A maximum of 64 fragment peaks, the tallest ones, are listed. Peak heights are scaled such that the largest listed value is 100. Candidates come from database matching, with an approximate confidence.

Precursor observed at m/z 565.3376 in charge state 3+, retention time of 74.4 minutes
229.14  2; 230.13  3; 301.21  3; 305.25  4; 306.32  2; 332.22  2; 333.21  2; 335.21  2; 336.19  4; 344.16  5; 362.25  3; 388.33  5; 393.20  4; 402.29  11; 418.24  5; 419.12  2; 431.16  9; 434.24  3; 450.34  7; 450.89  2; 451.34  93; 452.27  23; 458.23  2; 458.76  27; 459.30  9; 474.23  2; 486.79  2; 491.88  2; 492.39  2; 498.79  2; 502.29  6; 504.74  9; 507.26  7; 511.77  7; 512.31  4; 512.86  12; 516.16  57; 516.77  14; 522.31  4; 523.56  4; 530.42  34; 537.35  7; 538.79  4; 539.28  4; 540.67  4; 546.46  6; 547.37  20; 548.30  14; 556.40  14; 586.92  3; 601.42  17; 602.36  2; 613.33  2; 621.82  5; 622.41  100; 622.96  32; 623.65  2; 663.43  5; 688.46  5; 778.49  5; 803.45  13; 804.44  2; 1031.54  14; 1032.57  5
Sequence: [TMTpro]-GPAASDLDVLK[TMTpro], probability 0.99
Molecular formula: C63[13C]14H130N14[15N]4O23
Theoretical neutral mass: 1692.9907 Da
Precursor mass error: +0.1 ppm
Backbone bonds with an ion: 9 of 10
Source protein: 1,4-dihydroxy-6-naphtoate synthase (mqnD, A0A291QB13)
Residues: 50-60
Measured neutral mass: 1692.991 Da
Fragment ions: b10^2+ 622.41, y1 451.34, b8^2+ 516.16, b3 530.42, b7^2+ 458.76, y1 M+1 452.27, y7^2+ or y2-NH3 547.37, b4 601.42, b8 1031.54, b6 803.45, b6^2+ 402.29, b2 459.30, b8-H2O^2+ 507.26, y2-H2O 546.46, a3 502.29, y4 778.49, y3 663.43, b5 688.46, b8 M+1 1032.57, b3-H2O 512.31, b6-H2O^2+ 393.20, b1 362.25, b10-H2O^2+ 613.33, y3^2+ 332.22, b6 M+1 804.44, b4 M+1 602.36

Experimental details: In terms of species, the sample is from Streptomyces formicae. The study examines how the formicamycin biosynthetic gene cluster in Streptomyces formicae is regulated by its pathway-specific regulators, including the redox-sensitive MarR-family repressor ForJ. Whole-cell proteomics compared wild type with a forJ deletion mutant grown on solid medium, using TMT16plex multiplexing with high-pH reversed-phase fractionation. The sample: material: whole-cell biomass; medium: SFM agar; time: 5 days growth. Enzyme: trypsin. For these measurements the instrument was Orbitrap Eclipse and fragmentation was done by CID. Fragments were measured at unit resolution, so match them within 0.5 m/z.